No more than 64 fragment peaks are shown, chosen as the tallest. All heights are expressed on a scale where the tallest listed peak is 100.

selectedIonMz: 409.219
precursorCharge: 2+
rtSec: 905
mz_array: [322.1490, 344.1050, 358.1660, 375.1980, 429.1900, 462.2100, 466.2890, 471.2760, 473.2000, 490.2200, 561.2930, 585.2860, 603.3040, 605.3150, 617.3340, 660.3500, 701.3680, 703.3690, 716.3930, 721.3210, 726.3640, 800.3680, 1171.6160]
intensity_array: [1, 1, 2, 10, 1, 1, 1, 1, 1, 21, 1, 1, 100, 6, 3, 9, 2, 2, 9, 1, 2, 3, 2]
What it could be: {"TLLDAER": 0.99}
Calculated monoisotopic mass: 816.4341 Da; Intensity explained: 79%; Backbone bonds with an ion: 4 of 6; Protein match: V-type proton ATPase subunit G (PDIGIT_LOCUS12619, A0A9W4UNZ6); Taxon: Periconia digitata; Peptide ends: one end was not made by the enzyme; Residues whose order the peaks leave open: A5-R7
Fragment assignments:
- y3, 375.1980
- y4, 490.2200
- y5, 603.3040
- y6, 716.3930
- y3-NH3, 358.1660
- y4-NH3, 473.2000

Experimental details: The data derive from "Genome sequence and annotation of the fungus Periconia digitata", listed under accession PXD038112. The biological material was derived from Periconia digitata. The sample: strain: Y3 (CNCM I-4278); material: mycelium. The digest was prepared with trypsin. Instrument of acquisition: timsTOF Pro.